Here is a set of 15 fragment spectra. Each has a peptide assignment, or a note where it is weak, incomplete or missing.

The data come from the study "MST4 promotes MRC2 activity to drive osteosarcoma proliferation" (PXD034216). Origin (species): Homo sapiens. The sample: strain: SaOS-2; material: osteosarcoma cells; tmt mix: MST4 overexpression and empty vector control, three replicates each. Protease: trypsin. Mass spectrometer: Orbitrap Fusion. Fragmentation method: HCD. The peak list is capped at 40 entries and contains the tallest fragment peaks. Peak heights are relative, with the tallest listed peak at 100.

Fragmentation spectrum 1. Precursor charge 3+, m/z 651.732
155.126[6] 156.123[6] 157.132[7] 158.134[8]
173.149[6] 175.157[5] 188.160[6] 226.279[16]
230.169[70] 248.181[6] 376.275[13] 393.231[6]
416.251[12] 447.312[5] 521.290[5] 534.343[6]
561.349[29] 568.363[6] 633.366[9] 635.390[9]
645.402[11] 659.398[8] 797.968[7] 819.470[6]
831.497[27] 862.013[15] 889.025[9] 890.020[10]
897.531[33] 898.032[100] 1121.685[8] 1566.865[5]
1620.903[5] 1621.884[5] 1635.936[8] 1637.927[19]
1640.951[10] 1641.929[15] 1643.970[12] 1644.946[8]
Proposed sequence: [TMT6plex]-K[TMT6plex]EDK[TMT6plex]ETSAK[TMT6plex] with an M+1 precursor, probability 99%
Modified residues: a TMT 6/10/11-plex tag on the N-terminus, a TMT 6/10/11-plex tag on K1, a TMT 6/10/11-plex tag on K4 and a TMT 6/10/11-plex tag on K9
Assigned peaks: whole tag at 230.17; y1 at 376.28; b3^2 at 416.25; y2 at 447.31; y3 at 534.34; y6^2 at 561.35; y4 at 635.39; b5^2 at 659.40; b3 at 831.50; y6 at 1121.69

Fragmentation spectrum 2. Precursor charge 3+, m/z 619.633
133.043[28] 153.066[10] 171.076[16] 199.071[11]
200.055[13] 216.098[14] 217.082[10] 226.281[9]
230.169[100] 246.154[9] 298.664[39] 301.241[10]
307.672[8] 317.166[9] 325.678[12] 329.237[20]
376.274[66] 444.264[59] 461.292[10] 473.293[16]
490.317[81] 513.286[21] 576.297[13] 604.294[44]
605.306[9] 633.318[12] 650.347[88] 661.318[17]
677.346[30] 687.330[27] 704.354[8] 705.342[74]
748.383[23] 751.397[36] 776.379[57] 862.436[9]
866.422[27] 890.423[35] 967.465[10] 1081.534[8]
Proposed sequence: [TMT6plex]-VDC[Carbamidomethyl]TANTN[Deamidated]TC[Carbamidomethyl]NK[TMT6plex], probability 99%
Modified residues: a TMT 6/10/11-plex tag on the N-terminus, carbamidomethylation on C3, deamidation on N8, carbamidomethylation on C10 and a TMT 6/10/11-plex tag on K12
Assigned peaks: imm(C(cam)) at 133.04; TN[Deamidated]-H2O internal at 199.07; NT internal at 216.10; TN[Deamidated] internal at 217.08; whole tag at 230.17; a1 at 301.24; y3-NH3^2 at 317.17; y3^2 at 325.68; b1 at 329.24; y1 at 376.27; b2 at 444.26; y2-NH3 at 473.29; y2 at 490.32; a3 at 576.30; b3 at 604.29; y3-NH3 at 633.32; y3 at 650.35; a4 at 677.35; b4-H2O at 687.33; b4 at 705.34; a5 at 748.38; y4 at 751.40; b5 at 776.38; y5 at 866.42; b6 at 890.42; y6 at 967.47

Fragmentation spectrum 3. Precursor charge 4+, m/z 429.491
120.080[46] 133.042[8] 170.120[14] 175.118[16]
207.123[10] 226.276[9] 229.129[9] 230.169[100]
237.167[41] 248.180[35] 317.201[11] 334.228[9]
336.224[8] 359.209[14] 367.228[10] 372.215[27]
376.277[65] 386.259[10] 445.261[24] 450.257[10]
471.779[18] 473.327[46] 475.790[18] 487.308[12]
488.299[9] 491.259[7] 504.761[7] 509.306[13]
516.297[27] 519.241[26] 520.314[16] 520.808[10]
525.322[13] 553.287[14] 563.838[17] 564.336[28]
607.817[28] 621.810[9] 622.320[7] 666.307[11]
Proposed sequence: [TMT6plex]-EC[Carbamidomethyl]FVSRPHPK[TMT6plex], probability 99%
Modified residues: a TMT 6/10/11-plex tag on the N-terminus, carbamidomethylation on C2 and a TMT 6/10/11-plex tag on K10
Assigned peaks: imm(F) at 120.08; imm(C(cam)) at 133.04; whole tag at 230.17; y2^2 at 237.17; b1 at 359.21; y1 at 376.28; y2 at 473.33; y6^2 at 475.79; b6^2 at 504.76; b2 at 519.24; y7^2 at 525.32; b7^2 at 553.29; b8^2 at 621.81; b3 at 666.31

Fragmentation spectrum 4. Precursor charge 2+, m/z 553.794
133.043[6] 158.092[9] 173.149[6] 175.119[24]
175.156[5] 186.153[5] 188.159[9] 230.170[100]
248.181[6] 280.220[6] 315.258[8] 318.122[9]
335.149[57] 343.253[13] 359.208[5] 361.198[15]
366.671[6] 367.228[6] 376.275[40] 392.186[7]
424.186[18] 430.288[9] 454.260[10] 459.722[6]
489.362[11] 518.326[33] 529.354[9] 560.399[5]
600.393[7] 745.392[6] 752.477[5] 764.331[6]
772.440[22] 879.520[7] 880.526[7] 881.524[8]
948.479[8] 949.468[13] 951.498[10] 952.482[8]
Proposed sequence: [TMT6plex]-LSVAGN[Deamidated]C[Carbamidomethyl]R, probability 99%
Modified residues: a TMT 6/10/11-plex tag on the N-terminus, deamidation on N6 and carbamidomethylation on C7
Assigned peaks: imm(C(cam)) at 133.04; y1-NH3 at 158.09; y1 at 175.12; whole tag at 230.17; a1 at 315.26; y2-NH3 at 318.12; y2 at 335.15; b1 at 343.25; b2 at 430.29; b3 at 529.35; b4 at 600.39; y7 at 764.33; b6 at 772.44

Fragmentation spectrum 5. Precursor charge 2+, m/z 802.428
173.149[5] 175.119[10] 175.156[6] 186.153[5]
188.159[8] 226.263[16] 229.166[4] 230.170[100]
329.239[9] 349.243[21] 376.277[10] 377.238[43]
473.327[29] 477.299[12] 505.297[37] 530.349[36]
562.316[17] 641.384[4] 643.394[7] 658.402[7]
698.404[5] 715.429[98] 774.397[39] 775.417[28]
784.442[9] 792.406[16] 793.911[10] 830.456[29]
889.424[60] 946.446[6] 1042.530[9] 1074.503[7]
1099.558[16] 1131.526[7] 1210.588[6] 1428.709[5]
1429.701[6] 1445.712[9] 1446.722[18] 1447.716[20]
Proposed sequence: [TMT6plex]-FQGPDN[Deamidated]GQGPK[TMT6plex], probability 99%
Modified residues: a TMT 6/10/11-plex tag on the N-terminus, deamidation on N6 and a TMT 6/10/11-plex tag on K11
Assigned peaks: whole tag at 230.17; a1 at 349.24; y1 at 376.28; b1 at 377.24; y2 at 473.33; a2 at 477.30; b2 at 505.30; y3 at 530.35; b3 at 562.32; y4-NH3 at 641.38; y4 at 658.40; y5-NH3 at 698.40; y5 at 715.43; b5 at 774.40; parent-NH3^2 at 793.91; y6 at 830.46; b6 at 889.42; b7 at 946.45; y8 at 1042.53; b8 at 1074.50; y9 at 1099.56; b9 at 1131.53

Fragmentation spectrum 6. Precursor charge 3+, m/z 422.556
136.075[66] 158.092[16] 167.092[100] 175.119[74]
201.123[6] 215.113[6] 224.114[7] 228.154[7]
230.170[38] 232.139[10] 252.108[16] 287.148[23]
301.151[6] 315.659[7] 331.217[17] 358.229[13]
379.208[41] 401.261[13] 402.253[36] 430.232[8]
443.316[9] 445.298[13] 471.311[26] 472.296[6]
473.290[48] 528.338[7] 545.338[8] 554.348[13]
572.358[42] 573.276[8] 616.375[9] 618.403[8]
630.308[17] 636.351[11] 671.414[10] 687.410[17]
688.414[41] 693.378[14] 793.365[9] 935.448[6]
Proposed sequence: [TMT6plex]-TAAYGH[Carbamidomethyl]FGR, probability 90%
Modified residues: a TMT 6/10/11-plex tag on the N-terminus and carbamidomethylation on H6
Assigned peaks: imm(Y) at 136.08; y1-NH3 at 158.09; y1 at 175.12; y2-NH3 at 215.11; GH[Carbamidomethyl]-CO internal at 224.11; whole tag at 230.17; y2 at 232.14; GH[Carbamidomethyl] internal at 252.11; y4^2 at 287.15; y5^2 at 315.66; b1 at 331.22; y3 at 379.21; b2 at 402.25; a3 at 445.30; b3 at 473.29; y5 at 630.31; b4 at 636.35; b5 at 693.38; y6 at 793.37; y8 at 935.45

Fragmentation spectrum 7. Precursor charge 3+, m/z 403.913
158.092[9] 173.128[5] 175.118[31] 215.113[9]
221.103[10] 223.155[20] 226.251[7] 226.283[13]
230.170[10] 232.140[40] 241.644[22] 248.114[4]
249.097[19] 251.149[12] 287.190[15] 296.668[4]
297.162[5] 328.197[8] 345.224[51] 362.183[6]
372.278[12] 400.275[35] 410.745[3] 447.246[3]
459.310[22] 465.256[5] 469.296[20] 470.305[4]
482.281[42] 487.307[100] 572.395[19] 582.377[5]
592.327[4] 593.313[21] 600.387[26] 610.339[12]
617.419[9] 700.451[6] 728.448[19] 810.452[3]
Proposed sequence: [TMT6plex]-GLSLQHIGR, probability 99%
Modified residues: a TMT 6/10/11-plex tag on the N-terminus
Assigned peaks: y1-NH3 at 158.09; y1 at 175.12; y2-NH3 at 215.11; HI-CO internal at 223.16; whole tag at 230.17; y2 at 232.14; y4^2 at 241.64; HI internal at 251.15; b1 at 287.19; y5-NH3^2 at 297.16; y3-NH3 at 328.20; y3 at 345.22; a2 at 372.28; b2 at 400.28; a3 at 459.31; y4-NH3 at 465.26; b3-H2O at 469.30; y4 at 482.28; b3 at 487.31; a4 at 572.40; b4-H2O at 582.38; y5-NH3 at 593.31; b4 at 600.39; y5 at 610.34; a5 at 700.45; b5 at 728.45; y7 at 810.45

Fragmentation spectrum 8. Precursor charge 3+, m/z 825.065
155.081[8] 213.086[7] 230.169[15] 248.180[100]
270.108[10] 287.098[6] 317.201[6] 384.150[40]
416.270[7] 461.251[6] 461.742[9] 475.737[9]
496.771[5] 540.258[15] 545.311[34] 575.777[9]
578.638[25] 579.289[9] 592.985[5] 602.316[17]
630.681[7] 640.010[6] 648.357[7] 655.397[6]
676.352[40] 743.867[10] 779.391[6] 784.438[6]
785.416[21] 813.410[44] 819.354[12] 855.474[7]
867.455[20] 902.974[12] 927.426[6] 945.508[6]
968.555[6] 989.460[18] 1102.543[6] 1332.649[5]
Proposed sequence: [TMT6plex]-EDSEELGLPDVNPMC[Carbamidomethyl]QRPR with an M+2 precursor, probability 60%
Assigned peaks: whole tag at 230.17; y9^2 at 579.29; b5 at 819.35; y7-NH3 at 927.43; b7 at 989.46; b8 at 1102.54

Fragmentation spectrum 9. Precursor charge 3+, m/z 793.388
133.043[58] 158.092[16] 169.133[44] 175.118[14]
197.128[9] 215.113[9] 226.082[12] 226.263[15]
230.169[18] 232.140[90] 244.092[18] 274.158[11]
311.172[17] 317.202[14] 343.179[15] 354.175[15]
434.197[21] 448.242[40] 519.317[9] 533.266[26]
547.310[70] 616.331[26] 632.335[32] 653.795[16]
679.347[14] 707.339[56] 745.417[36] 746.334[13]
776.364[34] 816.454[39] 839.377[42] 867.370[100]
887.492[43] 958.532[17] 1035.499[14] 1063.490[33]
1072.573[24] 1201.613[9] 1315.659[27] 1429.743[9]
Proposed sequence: [TMT6plex]-SMVC[Carbamidomethyl]C[Carbamidomethyl]PVNENAAALVVSDGR, probability 99%
Modified residues: a TMT 6/10/11-plex tag on the N-terminus, carbamidomethylation on C4 and carbamidomethylation on C5
Assigned peaks: imm(C(cam)) at 133.04; y1-NH3 at 158.09; PV-CO internal at 169.13; y1 at 175.12; PV internal at 197.13; y2-NH3 at 215.11; NE-H2O internal at 226.08; whole tag at 230.17; y2 at 232.14; NE internal at 244.09; PVN internal at 311.17; b1 at 317.20; y4 at 434.20; b2 at 448.24; a3 at 519.32; y5 at 533.27; b3 at 547.31; y6 at 632.34; a4 at 679.35; b4 at 707.34; y7 at 745.42; y8 at 816.45; a5 at 839.38; b5 at 867.37; y9 at 887.49; y10 at 958.53; a7 at 1035.50; b7 at 1063.49; y11 at 1072.57; y12 at 1201.61; y13 at 1315.66

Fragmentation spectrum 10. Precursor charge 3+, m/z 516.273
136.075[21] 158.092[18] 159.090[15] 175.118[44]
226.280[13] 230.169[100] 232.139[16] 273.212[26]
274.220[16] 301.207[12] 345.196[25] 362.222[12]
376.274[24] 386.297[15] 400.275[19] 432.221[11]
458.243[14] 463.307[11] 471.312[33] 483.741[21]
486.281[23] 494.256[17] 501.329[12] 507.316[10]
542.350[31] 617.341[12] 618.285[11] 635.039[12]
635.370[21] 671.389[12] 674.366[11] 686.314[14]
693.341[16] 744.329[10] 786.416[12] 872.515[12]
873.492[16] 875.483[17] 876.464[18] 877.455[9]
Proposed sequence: [TMT6plex]-GLAAEDSGGD[Dehydrated]SK[TMT6plex], probability 80%
Assigned peaks: whole tag at 230.17; y1 at 376.27; b2 at 400.28; y2 at 463.31; b3 at 471.31; b4 at 542.35; y4 at 617.34; b5 at 671.39; y5 at 674.37; b6 at 786.42

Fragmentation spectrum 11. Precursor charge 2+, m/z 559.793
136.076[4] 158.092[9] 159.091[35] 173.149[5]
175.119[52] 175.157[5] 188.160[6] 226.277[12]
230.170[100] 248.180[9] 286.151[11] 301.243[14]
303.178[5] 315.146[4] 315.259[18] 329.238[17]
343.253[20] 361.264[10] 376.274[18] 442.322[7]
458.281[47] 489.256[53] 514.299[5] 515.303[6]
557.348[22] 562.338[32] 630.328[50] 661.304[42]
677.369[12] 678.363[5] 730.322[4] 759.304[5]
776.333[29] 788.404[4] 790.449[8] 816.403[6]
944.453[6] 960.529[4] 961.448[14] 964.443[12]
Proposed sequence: [TMT6plex]-IN[Deamidated]GDWQR, probability 99%
Modified residues: a TMT 6/10/11-plex tag on the N-terminus and deamidation on N2
Assigned peaks: y1-NH3 at 158.09; imm(W) at 159.09; y1 at 175.12; whole tag at 230.17; y2-NH3 at 286.15; y2 at 303.18; WQ internal at 315.15; a1 at 315.26; b1 at 343.25; b2 at 458.28; y3 at 489.26; b3 at 515.30; b4 at 630.33; y5 at 661.30; y6-NH3 at 759.30; y6 at 776.33; b5 at 816.40

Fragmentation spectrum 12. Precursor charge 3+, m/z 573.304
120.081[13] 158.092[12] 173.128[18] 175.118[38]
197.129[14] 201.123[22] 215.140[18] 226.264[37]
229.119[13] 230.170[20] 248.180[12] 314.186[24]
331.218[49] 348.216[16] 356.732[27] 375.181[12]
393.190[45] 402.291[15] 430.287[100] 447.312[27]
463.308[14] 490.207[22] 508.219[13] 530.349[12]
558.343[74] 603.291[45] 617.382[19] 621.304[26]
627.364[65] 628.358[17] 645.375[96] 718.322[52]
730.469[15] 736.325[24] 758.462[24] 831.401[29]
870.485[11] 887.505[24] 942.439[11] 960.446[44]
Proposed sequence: no confident match

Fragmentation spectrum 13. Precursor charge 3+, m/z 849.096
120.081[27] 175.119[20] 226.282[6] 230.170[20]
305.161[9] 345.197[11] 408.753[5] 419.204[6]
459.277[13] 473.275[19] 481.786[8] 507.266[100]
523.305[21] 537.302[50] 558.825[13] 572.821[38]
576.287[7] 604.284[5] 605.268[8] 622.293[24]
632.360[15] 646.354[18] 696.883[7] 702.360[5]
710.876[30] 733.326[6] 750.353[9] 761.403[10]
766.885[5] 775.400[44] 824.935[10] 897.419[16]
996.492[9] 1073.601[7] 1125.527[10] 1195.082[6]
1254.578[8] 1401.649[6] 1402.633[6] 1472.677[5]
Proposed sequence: [TMT6plex]-DK[TMT6plex]NEQAFEEVFQN[Deamidated]ANFR, probability 99%
Modified residues: a TMT 6/10/11-plex tag on the N-terminus, a TMT 6/10/11-plex tag on K2 and deamidation on N13
Assigned peaks: imm(F) at 120.08; y1 at 175.12; whole tag at 230.17; y2-NH3 at 305.16; b1 at 345.20; b3^2 at 408.75; y3-NH3 at 419.20; b4^2 at 473.28; y4 at 507.27; b5^2 at 537.30; b6^2 at 572.82; y5-NH3 at 605.27; y5 at 622.29; b7^2 at 646.35; b8-NH3^2 at 702.36; b8^2 at 710.88; y6-NH3 at 733.33; y6 at 750.35; b9-NH3^2 at 766.89; b9^2 at 775.40; b10^2 at 824.94; y7 at 897.42; y8 at 996.49; b5 at 1073.60; y9 at 1125.53; y10 at 1254.58; y11 at 1401.65; y12 at 1472.68

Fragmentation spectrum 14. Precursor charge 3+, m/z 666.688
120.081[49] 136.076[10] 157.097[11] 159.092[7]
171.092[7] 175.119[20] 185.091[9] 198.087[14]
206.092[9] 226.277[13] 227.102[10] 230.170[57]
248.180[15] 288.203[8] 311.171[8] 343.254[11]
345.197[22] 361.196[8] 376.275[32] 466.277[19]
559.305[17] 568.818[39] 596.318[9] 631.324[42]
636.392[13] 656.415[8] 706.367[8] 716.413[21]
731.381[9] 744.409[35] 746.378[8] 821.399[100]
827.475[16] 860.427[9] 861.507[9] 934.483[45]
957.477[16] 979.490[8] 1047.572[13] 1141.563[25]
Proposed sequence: [TMT6plex]-N[Deamidated]GTAGLIPSPELQEWR, probability 99%
Modified residues: a TMT 6/10/11-plex tag on the N-terminus and deamidation on N1
Assigned peaks: imm(W) at 159.09; y1 at 175.12; whole tag at 230.17; b1 at 345.20; y2 at 361.20; b5 at 631.32; a6 at 716.41; y5 at 731.38; b6 at 744.41; y6 at 860.43; y7 at 957.48; y9 at 1141.56

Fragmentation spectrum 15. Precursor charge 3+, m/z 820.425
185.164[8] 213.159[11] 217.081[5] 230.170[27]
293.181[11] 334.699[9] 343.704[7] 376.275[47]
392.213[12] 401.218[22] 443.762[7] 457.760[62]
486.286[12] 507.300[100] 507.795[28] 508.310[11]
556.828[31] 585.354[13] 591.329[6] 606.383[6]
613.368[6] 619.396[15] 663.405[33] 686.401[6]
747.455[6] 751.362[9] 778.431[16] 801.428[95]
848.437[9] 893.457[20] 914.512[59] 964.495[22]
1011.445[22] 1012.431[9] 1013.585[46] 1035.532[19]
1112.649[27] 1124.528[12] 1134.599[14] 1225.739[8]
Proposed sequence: [TMT6plex]-VFDC[Carbamidomethyl]MELVMDELQGSVK[TMT6plex] with an M+1 precursor, probability 85%
Modified residues: a TMT 6/10/11-plex tag on the N-terminus, carbamidomethylation on C4 and a TMT 6/10/11-plex tag on K17
Assigned peaks: whole tag at 230.17; y1 at 376.28; y7-H2O^2 at 486.29; b3 at 591.33; y4 at 619.40; y5 at 747.46; b4 at 751.36; b6 at 1011.45; b7 at 1124.53